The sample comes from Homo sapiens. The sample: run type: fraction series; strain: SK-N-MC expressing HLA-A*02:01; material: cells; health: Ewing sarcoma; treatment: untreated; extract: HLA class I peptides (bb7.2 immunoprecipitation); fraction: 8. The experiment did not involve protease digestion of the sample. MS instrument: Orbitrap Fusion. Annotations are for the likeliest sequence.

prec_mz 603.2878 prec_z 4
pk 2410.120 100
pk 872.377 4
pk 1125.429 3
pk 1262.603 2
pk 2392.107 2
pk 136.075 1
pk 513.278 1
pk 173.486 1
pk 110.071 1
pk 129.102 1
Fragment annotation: {"y11": 1262.60, "b4": 513.28, "b7": 872.38, "y1-H2O": 129.10, "parent": 2410.12, "Imm-H": 110.07, "Imm-Y": 136.08}
Top candidate: RNLEEDDYLHKDTGETSM[+15.9949]LK
Match confidence: about even